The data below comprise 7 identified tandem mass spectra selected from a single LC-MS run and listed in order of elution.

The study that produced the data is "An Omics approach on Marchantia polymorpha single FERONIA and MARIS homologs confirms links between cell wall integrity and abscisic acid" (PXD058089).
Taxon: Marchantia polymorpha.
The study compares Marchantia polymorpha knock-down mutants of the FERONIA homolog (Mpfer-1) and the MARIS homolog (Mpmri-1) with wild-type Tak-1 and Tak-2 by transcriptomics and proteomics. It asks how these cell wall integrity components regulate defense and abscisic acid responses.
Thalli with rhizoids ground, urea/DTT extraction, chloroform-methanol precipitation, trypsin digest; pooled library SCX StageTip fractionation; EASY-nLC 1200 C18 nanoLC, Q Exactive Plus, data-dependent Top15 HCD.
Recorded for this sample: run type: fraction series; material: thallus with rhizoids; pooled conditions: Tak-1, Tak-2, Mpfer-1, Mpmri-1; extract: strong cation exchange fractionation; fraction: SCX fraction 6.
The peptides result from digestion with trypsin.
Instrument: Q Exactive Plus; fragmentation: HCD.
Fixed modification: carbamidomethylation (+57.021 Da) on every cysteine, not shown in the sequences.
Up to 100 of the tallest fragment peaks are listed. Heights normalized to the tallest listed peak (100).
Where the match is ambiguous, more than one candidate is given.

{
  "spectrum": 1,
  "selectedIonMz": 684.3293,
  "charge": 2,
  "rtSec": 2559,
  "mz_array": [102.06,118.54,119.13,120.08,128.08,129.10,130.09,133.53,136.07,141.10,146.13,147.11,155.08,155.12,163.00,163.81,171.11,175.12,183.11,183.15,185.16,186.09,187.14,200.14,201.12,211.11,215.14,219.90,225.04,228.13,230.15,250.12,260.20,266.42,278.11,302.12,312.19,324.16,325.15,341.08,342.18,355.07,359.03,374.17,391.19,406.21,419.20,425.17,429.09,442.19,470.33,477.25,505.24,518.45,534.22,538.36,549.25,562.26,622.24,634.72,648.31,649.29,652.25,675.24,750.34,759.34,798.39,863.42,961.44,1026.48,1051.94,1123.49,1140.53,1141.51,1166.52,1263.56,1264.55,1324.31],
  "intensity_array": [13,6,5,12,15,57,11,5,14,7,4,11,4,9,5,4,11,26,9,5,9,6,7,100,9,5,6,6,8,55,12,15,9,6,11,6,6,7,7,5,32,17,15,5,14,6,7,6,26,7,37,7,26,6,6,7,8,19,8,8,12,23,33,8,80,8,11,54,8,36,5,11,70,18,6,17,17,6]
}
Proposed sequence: NINYITSGSQDR
Probability: 99%
PTMs: none
Mass error: -2.7 ppm
Organism: Marchantia polymorpha
Order not fixed by the main ion series: N1-I2, S9-D11
Peak labels: 136.07 [imm(Y)]; 175.12 [y1]; 187.14 [internal IT-CO]; 200.14 [a2]; 211.11 [b2-NH3]; 215.14 [internal IT]; 228.13 [b2]; 250.12 [internal NY-CO]; 278.11 [internal NY]; 324.16 [b3-H2O]; 325.15 [y6 2+]; 342.18 [b3]; 391.19 [internal INY]; 477.25 [a4]; 505.24 [b4]; 562.26 [y5]; 649.29 [y6]; 750.34 [y7]; 863.42 [b8]; 1026.48 [y9]; 1123.49 [y10-NH3]; 1140.53 [y10]

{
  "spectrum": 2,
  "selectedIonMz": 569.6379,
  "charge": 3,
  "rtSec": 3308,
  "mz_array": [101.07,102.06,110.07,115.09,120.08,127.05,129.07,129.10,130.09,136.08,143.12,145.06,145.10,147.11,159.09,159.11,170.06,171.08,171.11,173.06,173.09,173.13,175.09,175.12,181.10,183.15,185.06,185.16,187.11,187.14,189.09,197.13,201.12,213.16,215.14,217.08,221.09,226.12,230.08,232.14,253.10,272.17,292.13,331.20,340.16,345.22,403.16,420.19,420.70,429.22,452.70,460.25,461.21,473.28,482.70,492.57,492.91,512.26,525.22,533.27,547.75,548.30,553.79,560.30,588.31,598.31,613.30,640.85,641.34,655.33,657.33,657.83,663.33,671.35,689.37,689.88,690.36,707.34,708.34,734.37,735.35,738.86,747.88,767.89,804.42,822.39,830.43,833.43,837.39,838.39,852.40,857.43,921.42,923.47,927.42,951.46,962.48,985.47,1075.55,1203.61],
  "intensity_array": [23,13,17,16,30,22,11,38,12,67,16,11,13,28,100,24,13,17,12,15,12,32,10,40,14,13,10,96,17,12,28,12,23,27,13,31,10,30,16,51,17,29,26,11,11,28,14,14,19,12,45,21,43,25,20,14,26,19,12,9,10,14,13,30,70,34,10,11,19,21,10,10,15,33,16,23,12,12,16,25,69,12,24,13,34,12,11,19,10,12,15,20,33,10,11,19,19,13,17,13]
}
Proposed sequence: VIYQQLEVADGESKK
Probability: 99%
PTMs: none
Mass error: +1.9 ppm
Organism: Marchantia polymorpha
Order not fixed by the main ion series: Y3-Q4, G11-K14
Peak labels: 101.07 [imm(Q)]; 102.06 [imm(E)]; 129.10 [y1-H2O]; 130.09 [y1-NH3]; 136.08 [imm(Y)]; 147.11 [y1]; 185.16 [a2]; 213.16 [b2]; 420.19 [internal YQQ]; 533.27 [internal IYQQ]; 548.30 [y5]; 657.33 [y12-H2O 2+]; 657.83 [y12-NH3 2+]; 663.33 [y6]; 734.37 [y7]; 738.86 [y13-H2O 2+]; 747.88 [y13 2+]; 804.42 [y14 2+]; 833.43 [y8]; 857.43 [b7-NH3]; 962.48 [y9]; 1075.55 [y10]; 1203.61 [y11]

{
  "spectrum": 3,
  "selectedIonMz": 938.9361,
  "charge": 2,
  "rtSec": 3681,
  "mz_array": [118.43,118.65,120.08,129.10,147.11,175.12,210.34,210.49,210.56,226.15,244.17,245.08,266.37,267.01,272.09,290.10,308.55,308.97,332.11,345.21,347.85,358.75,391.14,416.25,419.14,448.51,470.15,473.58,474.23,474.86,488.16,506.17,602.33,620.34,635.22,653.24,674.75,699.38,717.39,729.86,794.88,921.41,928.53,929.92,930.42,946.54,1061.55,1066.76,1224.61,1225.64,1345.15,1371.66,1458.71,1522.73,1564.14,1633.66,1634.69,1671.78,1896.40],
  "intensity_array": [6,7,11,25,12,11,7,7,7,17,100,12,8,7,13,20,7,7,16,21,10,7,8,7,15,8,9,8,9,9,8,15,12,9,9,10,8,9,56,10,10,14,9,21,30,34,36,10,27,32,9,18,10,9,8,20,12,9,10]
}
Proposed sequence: SSDESFYDTKPGFATPK
Probability: 99%
PTMs: none
Mass error: +2.6 ppm
Order not fixed by the main ion series: S1-D3, T9-K10, G12-F13
Peak labels: 120.08 [imm(F)]; 129.10 [y1-H2O]; 147.11 [y1]; 226.15 [y2-H2O]; 244.17 [y2]; 245.08 [internal DE]; 272.09 [b3-H2O]; 290.10 [b3]; 332.11 [internal SDE]; 345.21 [y3]; 391.14 [a4]; 416.25 [y4]; 419.14 [b4]; 488.16 [b5-H2O]; 506.17 [b5]; 602.33 [y6-H2O]; 620.34 [y6]; 635.22 [b6-H2O]; 653.24 [b6]; 699.38 [y7-H2O]; 717.39 [y7]; 729.86 [y13 2+]; 928.53 [y9-H2O]; 929.92 [prec-H2O 2+]; 930.42 [prec-NH3 2+]; 946.54 [y9]; 1061.55 [y10]; 1224.61 [y11]; 1458.71 [y13]

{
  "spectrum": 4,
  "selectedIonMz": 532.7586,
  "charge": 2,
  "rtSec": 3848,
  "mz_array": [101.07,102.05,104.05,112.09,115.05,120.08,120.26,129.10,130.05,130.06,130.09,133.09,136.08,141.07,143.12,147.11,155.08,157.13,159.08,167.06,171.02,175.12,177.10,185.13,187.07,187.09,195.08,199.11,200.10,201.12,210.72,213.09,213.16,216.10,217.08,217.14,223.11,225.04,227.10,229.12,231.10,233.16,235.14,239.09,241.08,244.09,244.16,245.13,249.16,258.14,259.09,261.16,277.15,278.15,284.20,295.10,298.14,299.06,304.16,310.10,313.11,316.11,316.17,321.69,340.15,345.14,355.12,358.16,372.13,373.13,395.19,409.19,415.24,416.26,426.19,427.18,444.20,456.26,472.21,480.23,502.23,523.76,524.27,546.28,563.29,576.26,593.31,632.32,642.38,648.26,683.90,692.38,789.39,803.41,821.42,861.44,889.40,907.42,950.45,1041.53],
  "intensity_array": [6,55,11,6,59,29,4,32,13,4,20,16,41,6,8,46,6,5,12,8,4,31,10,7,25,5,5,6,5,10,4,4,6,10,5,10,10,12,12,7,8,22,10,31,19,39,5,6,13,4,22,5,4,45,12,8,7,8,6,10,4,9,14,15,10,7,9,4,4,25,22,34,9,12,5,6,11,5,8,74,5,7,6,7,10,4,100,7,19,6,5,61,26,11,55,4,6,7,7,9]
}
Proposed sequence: GGEEVIAMMK
Probability: 99%
PTMs: none
Mass error: -1.5 ppm
Order not fixed by the main ion series: none
Peak labels: 102.05 [imm(E)]; 104.05 [imm(M)]; 115.05 [b2]; 129.10 [y1-H2O]; 130.09 [y1-NH3]; 147.11 [y1]; 157.13 [internal IA-CO]; 159.08 [internal GE-CO]; 185.13 [internal IA]; 187.07 [internal GE]; 201.12 [internal EV-CO]; 213.16 [internal VI]; 216.10 [a3]; 229.12 [internal EV]; 231.10 [internal EE-CO]; 241.08 [internal EE-H2O]; 244.09 [b3]; 259.09 [internal EE]; 278.15 [y2]; 284.20 [internal VIA]; 316.11 [internal GEE]; 316.17 [internal IAM]; 340.15 [internal EEV-H2O]; 345.14 [a4]; 355.12 [b4-H2O]; 358.16 [internal EEV]; 373.13 [b4]; 409.19 [y3]; 415.24 [internal VIAM]; 444.20 [a5]; 472.21 [b5]; 480.23 [y4]; 523.76 [prec-H2O 2+]; 593.31 [y5]; 692.38 [y6]; 803.41 [y7-H2O]; 821.42 [y7]

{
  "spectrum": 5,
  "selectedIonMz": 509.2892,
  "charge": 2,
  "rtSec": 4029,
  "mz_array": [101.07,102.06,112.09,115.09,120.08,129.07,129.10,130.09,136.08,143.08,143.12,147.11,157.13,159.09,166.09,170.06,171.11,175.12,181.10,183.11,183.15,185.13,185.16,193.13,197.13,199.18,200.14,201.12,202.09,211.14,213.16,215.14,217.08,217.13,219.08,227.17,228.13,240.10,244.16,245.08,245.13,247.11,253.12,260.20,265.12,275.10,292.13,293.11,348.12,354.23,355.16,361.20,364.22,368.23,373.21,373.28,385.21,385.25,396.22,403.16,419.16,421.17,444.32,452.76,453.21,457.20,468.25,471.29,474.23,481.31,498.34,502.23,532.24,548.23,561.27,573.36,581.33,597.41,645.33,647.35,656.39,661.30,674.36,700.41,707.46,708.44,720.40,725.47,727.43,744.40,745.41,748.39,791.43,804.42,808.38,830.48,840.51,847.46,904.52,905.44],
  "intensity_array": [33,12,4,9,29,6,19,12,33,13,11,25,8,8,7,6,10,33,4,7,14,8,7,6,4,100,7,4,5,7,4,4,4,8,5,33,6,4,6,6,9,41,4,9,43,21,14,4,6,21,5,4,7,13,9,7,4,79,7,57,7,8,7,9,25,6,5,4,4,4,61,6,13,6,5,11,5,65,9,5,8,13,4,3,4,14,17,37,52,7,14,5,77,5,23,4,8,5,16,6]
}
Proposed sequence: EYQVLPLR
Probability: 99%
PTMs: none
Mass error: -1.6 ppm
Order not fixed by the main ion series: E1-Y2, P6-L7
Peak labels: 101.07 [imm(Q)]; 102.06 [a1]; 112.09 [imm(R-NH3)]; 136.08 [imm(Y)]; 175.12 [y1]; 265.12 [a2]; 275.10 [b2-H2O]; 293.11 [b2]; 368.23 [y3-NH3]; 385.25 [y3]; 403.16 [b3-H2O]; 421.17 [b3]; 481.31 [y4-NH3]; 498.34 [y4]; 502.23 [b4-H2O]; 597.41 [y5]; 708.44 [y6-NH3]; 725.47 [y6]

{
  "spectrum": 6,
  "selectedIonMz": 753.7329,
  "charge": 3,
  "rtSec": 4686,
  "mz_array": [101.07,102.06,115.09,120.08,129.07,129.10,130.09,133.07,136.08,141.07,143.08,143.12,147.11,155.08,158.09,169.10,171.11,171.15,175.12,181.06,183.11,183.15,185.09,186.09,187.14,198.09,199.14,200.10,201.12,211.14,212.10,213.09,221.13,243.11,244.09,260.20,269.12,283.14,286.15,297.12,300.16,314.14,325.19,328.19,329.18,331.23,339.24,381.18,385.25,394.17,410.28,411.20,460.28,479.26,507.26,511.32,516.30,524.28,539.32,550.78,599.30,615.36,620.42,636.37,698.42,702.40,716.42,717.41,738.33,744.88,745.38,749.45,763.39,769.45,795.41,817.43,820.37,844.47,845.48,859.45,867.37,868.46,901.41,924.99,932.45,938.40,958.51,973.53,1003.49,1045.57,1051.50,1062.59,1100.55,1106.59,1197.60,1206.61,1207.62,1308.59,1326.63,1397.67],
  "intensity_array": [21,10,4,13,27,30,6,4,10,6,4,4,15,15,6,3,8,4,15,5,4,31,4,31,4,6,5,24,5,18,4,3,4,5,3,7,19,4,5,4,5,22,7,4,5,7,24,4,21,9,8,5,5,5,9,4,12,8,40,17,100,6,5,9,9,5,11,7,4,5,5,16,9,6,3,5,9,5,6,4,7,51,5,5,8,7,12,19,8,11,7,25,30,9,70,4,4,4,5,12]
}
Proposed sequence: GAANPIPLKAEPPADDEIEALK
Probability: 99%
PTMs: none
Mass error: -1.1 ppm
Order not fixed by the main ion series: G1-A2, P7-L8, E17-I18
Peak labels: 101.07 [a2]; 102.06 [imm(E)]; 115.09 [internal AA-CO]; 129.07 [b2]; 129.10 [y1-H2O]; 130.09 [y1-NH3]; 143.08 [internal AA]; 147.11 [y1]; 158.09 [internal AN-CO]; 169.10 [internal PA]; 183.15 [internal PI-CO]; 186.09 [internal AN]; 200.10 [b3]; 211.14 [internal PI]; 212.10 [internal NP]; 260.20 [y2]; 283.14 [internal ANP]; 286.15 [a4]; 297.12 [b4-NH3]; 314.14 [b4]; 325.19 [internal NPI]; 329.18 [internal KAE]; 331.23 [y3]; 339.24 [internal PLK]; 381.18 [internal PPAD]; 394.17 [b5-NH3]; 411.20 [b5]; 460.28 [y4]; 507.26 [b6-NH3]; 524.28 [b6]; 539.32 [internal PLKAE]; 550.78 [y10 2+]; 599.30 [y11 2+]; 620.42 [internal PIPLKA]; 636.37 [internal PLKAEP]; 702.40 [y6]; 763.39 [y14 2+]; 817.43 [y7]; 845.48 [b9-NH3]; 859.45 [y16-H2O 2+]; 868.46 [y16 2+]; 924.99 [y17 2+]; 932.45 [y8]; 973.53 [y18 2+]; 1003.49 [y9]; 1045.57 [b11-NH3]; 1062.59 [b11]; 1100.55 [y10]; 1197.60 [y11]; 1326.63 [y12]; 1397.67 [y13]

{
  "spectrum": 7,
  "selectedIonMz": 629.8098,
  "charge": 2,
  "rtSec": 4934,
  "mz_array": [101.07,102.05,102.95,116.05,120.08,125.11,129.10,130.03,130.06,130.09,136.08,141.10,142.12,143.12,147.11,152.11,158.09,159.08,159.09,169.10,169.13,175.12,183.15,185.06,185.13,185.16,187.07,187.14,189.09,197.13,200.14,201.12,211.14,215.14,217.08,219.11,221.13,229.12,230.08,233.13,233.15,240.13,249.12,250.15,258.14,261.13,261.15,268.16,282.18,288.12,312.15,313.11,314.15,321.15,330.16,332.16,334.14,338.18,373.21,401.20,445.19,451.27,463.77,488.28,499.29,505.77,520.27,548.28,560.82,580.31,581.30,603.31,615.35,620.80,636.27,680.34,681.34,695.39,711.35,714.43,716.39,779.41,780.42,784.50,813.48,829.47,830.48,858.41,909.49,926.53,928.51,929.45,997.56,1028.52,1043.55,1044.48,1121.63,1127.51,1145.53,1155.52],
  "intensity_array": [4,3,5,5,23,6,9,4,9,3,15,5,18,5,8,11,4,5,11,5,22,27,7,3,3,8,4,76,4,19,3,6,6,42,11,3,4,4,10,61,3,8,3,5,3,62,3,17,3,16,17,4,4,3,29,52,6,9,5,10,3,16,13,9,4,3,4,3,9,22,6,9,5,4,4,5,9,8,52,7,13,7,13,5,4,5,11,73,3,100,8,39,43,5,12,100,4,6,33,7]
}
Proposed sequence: LTDAFMELYR
Probability: 99%
PTMs: none
Mass error: -1.0 ppm
Order not fixed by the main ion series: none
Peak labels: 102.05 [imm(E)]; 120.08 [imm(F)]; 136.08 [imm(Y)]; 158.09 [y1-NH3]; 159.08 [internal DA-CO]; 175.12 [y1]; 187.07 [internal DA]; 187.14 [a2]; 189.09 [internal TD-CO]; 197.13 [b2-H2O]; 215.14 [b2]; 217.08 [internal TD]; 219.11 [internal AF]; 288.12 [internal TDA]; 312.15 [b3-H2O]; 321.15 [y2-NH3]; 330.16 [b3]; 334.14 [internal DAF]; 338.18 [y2]; 373.21 [a4]; 401.20 [b4]; 451.27 [y3]; 580.31 [y4]; 620.80 [prec-H2O 2+]; 711.35 [y5]; 858.41 [y6]; 929.45 [y7]; 1044.48 [y8]; 1127.51 [y9-H2O]; 1145.53 [y9]
Probable second peptide in the scan: M[Oxidation]IAPIIDELAR, 2+, precursor 629.35. Ions: 261.13 [b2]; 332.16 [b3]; 488.28 [y4]; 603.31 [y5]; 716.39 [y6]; 829.47 [y7]; 926.53 [y8]; 997.56 [y9]